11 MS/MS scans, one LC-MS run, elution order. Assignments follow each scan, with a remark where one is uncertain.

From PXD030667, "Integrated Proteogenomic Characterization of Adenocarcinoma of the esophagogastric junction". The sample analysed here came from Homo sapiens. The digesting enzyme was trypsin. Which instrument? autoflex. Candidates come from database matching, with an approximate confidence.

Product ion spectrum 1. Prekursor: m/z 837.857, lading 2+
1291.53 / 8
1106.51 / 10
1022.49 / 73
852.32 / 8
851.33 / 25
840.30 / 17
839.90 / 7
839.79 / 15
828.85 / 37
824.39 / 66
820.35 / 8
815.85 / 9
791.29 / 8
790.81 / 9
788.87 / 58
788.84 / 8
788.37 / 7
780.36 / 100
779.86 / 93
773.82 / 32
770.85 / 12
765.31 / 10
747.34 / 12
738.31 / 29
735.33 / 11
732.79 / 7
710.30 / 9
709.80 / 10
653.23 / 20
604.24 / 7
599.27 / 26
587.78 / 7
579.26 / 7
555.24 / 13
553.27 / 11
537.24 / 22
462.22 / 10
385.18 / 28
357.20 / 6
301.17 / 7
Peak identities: 462.22 is y(4)+; 599.27 is y(5)+ +H; 824.39 is y(7)+ +PQ; 1022.49 is y(9)+ +PT; 709.80 is y(13)++; 738.31 is y(14)++ +G; 773.82 is y(15)++ +A; 385.18 is b(6)+; 653.23 is b(8)+ +ST(+79.97); 851.33 is b(10)+ +PT; 710.30 is y(6)-NH3+; 553.27 is y(10)-H3PO4++; 765.31 is y(15)-NH3++; 555.24 is b(8)-H3PO4+; 788.87 is prec-H3PO4++; 828.85 is prec-H2O++
Peptide: GAAGGAST(+79.97)PTPQHGEEK
Estimated probability: 0.90
Next best: GAAGGAS(+79.97)TPTPQHGEEK (confidence 0.10)
Too few site-determining ions to place the modification firmly.
Modifications: phosphorylation on T8; Intensity explained: 53%

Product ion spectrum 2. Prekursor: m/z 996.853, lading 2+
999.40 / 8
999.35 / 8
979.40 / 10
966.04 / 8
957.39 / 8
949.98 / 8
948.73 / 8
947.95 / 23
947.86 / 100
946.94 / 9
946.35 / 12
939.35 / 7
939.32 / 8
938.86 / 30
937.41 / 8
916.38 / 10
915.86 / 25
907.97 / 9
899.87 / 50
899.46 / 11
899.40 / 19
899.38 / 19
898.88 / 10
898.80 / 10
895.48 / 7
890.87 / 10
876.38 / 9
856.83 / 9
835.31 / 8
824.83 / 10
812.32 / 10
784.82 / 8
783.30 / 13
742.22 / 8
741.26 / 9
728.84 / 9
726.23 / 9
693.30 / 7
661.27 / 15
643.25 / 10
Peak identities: 661.27 is y(5)+; 939.35 is y(15)++; 643.25 is y(5)-H2O+; 783.30 is y(13)-H3PO4++; 947.86 is prec-H3PO4++
Peptide: DLTHS(+79.97)DSESS(+79.97)LHM(+15.99)SDR
Estimated probability: 0.15
Next best: DLTHS(+79.97)DSES(+79.97)SLHM(+15.99)SDR (confidence 0.15); DLTHS(+79.97)DS(+79.97)ESSLHM(+15.99)SDR (confidence 0.05); DLTHSDSES(+79.97)S(+79.97)LHM(+15.99)SDR (confidence 0.05)
Too few site-determining ions to place the modification firmly.

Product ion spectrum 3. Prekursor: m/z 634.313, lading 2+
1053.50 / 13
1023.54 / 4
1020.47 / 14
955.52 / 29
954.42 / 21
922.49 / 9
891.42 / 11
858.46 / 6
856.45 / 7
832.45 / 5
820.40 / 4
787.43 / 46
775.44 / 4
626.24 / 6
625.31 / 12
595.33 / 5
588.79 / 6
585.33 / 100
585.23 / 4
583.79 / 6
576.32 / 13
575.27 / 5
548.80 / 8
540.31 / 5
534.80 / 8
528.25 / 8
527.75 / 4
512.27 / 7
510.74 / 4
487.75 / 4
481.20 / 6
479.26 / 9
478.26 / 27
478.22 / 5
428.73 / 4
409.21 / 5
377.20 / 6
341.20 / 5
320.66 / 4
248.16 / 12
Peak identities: 248.16 is y(2)+ +TK; 377.20 is y(3)+ +E; 787.43 is y(7)+; 954.42 is y(8)+ +S(+79.97); 1053.50 is y(9)+ +V; 583.79 is y(10)++ +L; 481.20 is b(4)+; 820.40 is b(7)+ +PNK; 891.42 is b(8)+ +A; 1020.47 is b(9)+ +E; 510.74 is b(9)++; 856.45 is y(8)-H3PO4+; 428.73 is y(8)-H3PO4++; 955.52 is y(9)-H3PO4+; 478.26 is y(9)-H3PO4++; 534.80 is y(10)-H3PO4++; 575.27 is y(10)-NH3++; 922.49 is b(9)-H3PO4+; 1023.54 is b(10)-H3PO4+; 585.33 is prec-H3PO4++; 625.31 is prec-H2O++
Peptide: TLVS(+79.97)PNKAETK
Estimated probability: 0.99
Modifications: phosphorylation on S4; Intensity explained: 76%

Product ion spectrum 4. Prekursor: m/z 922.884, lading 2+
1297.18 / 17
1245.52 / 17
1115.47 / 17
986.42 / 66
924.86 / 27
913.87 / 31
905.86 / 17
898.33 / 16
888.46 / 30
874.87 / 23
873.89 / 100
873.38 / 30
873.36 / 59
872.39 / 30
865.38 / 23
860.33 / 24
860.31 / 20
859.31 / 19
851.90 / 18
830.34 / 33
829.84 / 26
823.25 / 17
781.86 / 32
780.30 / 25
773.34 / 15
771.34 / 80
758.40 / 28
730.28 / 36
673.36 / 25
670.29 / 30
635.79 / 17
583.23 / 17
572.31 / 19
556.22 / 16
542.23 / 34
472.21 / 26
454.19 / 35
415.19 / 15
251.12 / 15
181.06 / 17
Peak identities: 542.23 is y(4)+; 670.29 is y(6)+ +GA; 771.34 is y(7)+ +T; 872.39 is y(8)+ +T; 986.42 is y(10)+ +GG; 1115.47 is y(11)+ +E; 780.30 is y(15)++; 829.84 is y(16)++ +V; 472.21 is b(5)+; 730.28 is b(7)+ +EE; 572.31 is y(6)-H3PO4+; 673.36 is y(7)-H3PO4+; 888.46 is y(10)-H3PO4+; 454.19 is b(5)-H2O+; 583.23 is b(6)-H2O+; 898.33 is b(9)-H2O+; 873.89 is prec-H3PO4++; 913.87 is prec-H2O++; 830.34 is y(16)++ isotope
Peptide: GEVGEEEEGGTTGASLS(+79.97)R
Estimated probability: 0.75
Next best: GEVGEEEEGGTTGAS(+79.97)LSR (confidence 0.25)
Too few site-determining ions to place the modification firmly.

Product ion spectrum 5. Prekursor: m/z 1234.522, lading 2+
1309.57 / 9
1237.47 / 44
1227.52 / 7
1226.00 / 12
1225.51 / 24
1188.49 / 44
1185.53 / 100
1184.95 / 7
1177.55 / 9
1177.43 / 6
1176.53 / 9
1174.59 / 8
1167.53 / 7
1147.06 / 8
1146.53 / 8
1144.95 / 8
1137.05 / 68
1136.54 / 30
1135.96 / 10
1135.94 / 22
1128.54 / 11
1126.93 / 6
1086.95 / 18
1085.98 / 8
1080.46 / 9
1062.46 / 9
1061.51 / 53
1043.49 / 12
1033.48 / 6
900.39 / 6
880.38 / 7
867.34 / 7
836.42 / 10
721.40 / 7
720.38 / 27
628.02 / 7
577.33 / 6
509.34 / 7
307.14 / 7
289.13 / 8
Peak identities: 720.38 is y(7)+; 1061.51 is y(10)+ +PED; 1174.59 is y(11)+ +I; 1043.49 is y(10)-H2O+; 1085.98 is y(19)-NH3++; 1309.57 is b(11)-H3PO4+; 1185.53 is prec-H3PO4++; 1225.51 is prec-H2O++; 1226.00 is prec-NH3++
Peptide: LS(+79.97)GRS(+79.97)C(+57.02)SEEKIPEDGSLNTTK
Estimated probability: 0.25
Next best: LS(+79.97)GRSC(+57.02)S(+79.97)EEKIPEDGSLNTTK (confidence 0.20); LSGRS(+79.97)C(+57.02)S(+79.97)EEKIPEDGSLNTTK (confidence 0.15)
Too few site-determining ions to place the modification firmly.

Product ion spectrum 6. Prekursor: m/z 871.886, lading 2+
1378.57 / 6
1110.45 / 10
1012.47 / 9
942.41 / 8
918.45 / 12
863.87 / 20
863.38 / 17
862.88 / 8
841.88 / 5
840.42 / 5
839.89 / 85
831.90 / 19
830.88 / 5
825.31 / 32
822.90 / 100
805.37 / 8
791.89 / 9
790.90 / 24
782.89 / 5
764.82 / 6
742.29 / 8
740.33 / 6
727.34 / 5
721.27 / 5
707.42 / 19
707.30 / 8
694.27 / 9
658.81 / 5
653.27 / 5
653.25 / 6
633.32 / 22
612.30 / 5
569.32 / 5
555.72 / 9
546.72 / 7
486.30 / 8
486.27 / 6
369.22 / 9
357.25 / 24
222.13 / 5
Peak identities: 357.25 is y(3)+ +PLK; 486.30 is y(4)+ +E; 633.32 is y(5)+ +M(+15.99); 805.37 is y(7)+ +GD; 918.45 is y(8)+ +L; 707.30 is y(12)++; 764.82 is y(13)++ +D; 486.27 is b(4)+; 653.27 is b(5)+ +S(+79.97); 825.31 is b(7)+ +GD; 1110.45 is b(10)+ +LGD; 555.72 is b(10)++; 742.29 is b(13)++ +M(+15.99)EP; 569.32 is y(5)-CH4SO+; 612.30 is b(6)-H3PO4+; 727.34 is b(7)-H3PO4+; 840.42 is b(8)-H3PO4+; 1012.47 is b(10)-H3PO4+; 546.72 is b(10)-H2O++; 822.90 is prec-H3PO4++; 839.89 is prec-CH4SO++; 862.88 is prec-H2O++; 863.38 is prec-NH3++
Peptide: TLDRS(+79.97)GDLGDM(+15.99)EPLK
Estimated probability: 0.99
Modifications: phosphorylation on S5 and oxidation on M11; Intensity explained: 71%

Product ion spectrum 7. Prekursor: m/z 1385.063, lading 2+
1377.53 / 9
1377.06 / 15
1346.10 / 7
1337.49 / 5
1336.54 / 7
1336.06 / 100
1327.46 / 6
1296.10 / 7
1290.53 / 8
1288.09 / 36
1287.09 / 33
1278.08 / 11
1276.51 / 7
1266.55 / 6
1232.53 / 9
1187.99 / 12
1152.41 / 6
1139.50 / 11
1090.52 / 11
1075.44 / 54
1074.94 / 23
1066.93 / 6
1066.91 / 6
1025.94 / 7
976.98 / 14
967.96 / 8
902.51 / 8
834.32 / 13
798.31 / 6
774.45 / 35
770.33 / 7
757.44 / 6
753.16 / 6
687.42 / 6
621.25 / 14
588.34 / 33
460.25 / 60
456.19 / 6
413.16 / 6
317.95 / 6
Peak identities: 460.25 is y(4)+; 588.34 is y(5)+ +K; 687.42 is y(6)+ +V; 774.45 is y(7)+ +S; 902.51 is y(8)+ +Q; 1074.94 is y(19)++; 1187.99 is y(21)++ +PE; 621.25 is b(6)+; 1025.94 is y(19)-H3PO4++; 1336.06 is prec-H3PO4++; 1075.44 is y(19)++ isotope
Peptide: GYSSPEPDIQDS(+79.97)SGS(+79.97)EAQSVKPSTR
Estimated probability: 0.45
Next best: GYSSPEPDIQDSS(+79.97)GS(+79.97)EAQSVKPSTR (confidence 0.25); GYSSPEPDIQDS(+79.97)S(+79.97)GSEAQSVKPSTR (confidence 0.15)
Too few site-determining ions to place the modification firmly.

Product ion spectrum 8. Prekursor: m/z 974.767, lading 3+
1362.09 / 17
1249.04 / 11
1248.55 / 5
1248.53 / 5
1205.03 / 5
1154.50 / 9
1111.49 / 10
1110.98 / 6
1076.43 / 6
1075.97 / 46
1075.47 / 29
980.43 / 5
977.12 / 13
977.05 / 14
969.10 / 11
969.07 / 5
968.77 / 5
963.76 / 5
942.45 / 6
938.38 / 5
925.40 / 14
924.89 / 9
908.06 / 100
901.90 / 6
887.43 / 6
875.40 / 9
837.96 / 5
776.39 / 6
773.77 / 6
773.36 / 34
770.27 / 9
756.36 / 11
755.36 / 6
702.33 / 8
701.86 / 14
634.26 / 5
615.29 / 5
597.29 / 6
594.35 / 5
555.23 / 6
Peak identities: 594.35 is y(6)+; 1075.47 is y(21)++; 1110.98 is y(22)++ +A; 1154.50 is y(23)++ +S; 1205.03 is y(24)++ +T; 1248.55 is y(25)++ +S; 908.06 is y(27)+++ +PE; 615.29 is b(6)+; 702.33 is b(7)+ +S; 773.36 is b(8)+ +A; 597.29 is b(6)-H2O+; 755.36 is b(8)-H2O+; 968.77 is prec-H2O+++; 969.10 is prec-NH3+++; 1075.97 is y(21)++ isotope; 1111.49 is y(22)++ isotope
Peptide: SLPESTSAPASGPSDGS(+79.97)PQPC(+57.02)THPPGPVK
Estimated probability: 0.40
Next best: SLPESTSAPASGPSDGSPQPC(+57.02)T(+79.97)HPPGPVK (confidence 0.30); SLPESTSAPASGPS(+79.97)DGSPQPC(+57.02)THPPGPVK (confidence 0.10); SLPESTSAPAS(+79.97)GPSDGSPQPC(+57.02)THPPGPVK (confidence 0.05)
Too few site-determining ions to place the modification firmly.

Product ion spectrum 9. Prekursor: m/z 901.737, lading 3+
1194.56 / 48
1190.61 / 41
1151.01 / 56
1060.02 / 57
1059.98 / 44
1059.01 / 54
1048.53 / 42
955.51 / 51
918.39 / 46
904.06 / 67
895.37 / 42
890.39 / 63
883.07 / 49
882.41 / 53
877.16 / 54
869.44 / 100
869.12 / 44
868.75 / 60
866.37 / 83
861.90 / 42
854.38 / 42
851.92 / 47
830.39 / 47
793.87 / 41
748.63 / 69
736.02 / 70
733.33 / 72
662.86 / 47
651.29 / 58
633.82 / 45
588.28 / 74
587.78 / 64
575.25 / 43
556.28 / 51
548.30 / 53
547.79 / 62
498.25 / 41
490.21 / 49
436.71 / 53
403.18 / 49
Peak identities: 587.78 is y(11)++; 1059.01 is y(19)++; 1151.01 is y(21)++ +SP; 403.18 is b(4)+; 490.21 is b(5)+ +S; 588.28 is y(11)++ isotope
Peptide: STVDSPPWQLESSDPAS(+79.97)PAASQPLR
Estimated probability: 0.30
Next best: STVDSPPWQLESSDPASPAAS(+79.97)QPLR (confidence 0.25)
Too few site-determining ions to place the modification firmly.

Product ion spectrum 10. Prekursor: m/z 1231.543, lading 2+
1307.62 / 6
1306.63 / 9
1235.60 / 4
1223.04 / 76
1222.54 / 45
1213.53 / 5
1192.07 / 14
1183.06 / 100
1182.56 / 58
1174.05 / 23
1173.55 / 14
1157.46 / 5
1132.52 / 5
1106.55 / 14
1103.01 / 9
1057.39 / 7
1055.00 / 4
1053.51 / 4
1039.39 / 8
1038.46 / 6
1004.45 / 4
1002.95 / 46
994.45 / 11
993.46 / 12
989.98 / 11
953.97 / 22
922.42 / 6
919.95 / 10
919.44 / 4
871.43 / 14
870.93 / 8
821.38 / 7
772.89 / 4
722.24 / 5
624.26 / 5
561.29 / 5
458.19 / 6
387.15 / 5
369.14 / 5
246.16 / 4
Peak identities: 246.16 is y(2)+ +AR; 561.29 is y(5)+ +VES; 821.38 is y(7)+ +ME; 922.42 is y(8)+ +T; 993.46 is y(9)+ +A; 1106.55 is y(10)+ +L; 1235.60 is y(11)+ +E; 1306.63 is y(12)+ +A; 870.93 is y(16)++; 1002.95 is y(18)++ +PS(+79.97); 1038.46 is y(19)++ +A; 387.15 is b(4)+; 458.19 is b(5)+ +A; 722.24 is b(7)+ +PS(+79.97); 1057.39 is b(10)+ +PTH; 953.97 is y(18)-H3PO4++; 994.45 is y(18)-NH3++; 1053.51 is y(21)-H3PO4++; 369.14 is b(4)-H2O+; 624.26 is b(7)-H3PO4+; 1039.39 is b(10)-H2O+; 1182.56 is prec-H3PO4++; 1222.54 is prec-H2O++; 1223.04 is prec-NH3++; 871.43 is y(16)++ isotope; 1183.06 is prec-H3PO4++ isotope
Peptide: EEGAAPS(+79.97)PTHVAELATMEVESAR
Estimated probability: 0.99
Modifications: phosphorylation on S7; Intensity explained: 81%

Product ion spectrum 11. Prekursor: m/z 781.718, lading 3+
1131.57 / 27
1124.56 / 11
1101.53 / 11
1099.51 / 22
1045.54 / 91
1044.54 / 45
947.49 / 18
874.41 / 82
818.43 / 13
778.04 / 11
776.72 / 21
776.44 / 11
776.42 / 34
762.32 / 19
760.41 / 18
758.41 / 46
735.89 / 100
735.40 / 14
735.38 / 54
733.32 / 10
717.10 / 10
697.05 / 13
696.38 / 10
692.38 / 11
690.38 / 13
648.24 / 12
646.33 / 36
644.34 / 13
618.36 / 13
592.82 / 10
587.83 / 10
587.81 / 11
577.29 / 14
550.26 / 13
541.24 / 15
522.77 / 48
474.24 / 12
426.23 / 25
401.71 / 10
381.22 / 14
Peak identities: 577.29 is y(5)+; 690.38 is y(6)+ +L; 818.43 is y(7)+ +Q; 947.49 is y(8)+ +E; 1044.54 is y(9)+ +P; 522.77 is y(9)++; 1131.57 is y(10)+ +S; 735.38 is y(13)++ +PQL; 648.24 is b(6)+; 874.41 is b(8)+ +IL; 1099.51 is b(10)+ +PQ; 550.26 is b(6)-H3PO4+; 776.42 is b(8)-H3PO4+
Peptide: ASS(+79.97)PPQILPQLSPEQLGMIEK
Estimated probability: 0.70
Next best: AS(+79.97)SPPQILPQLSPEQLGMIEK (confidence 0.20)
Too few site-determining ions to place the modification firmly.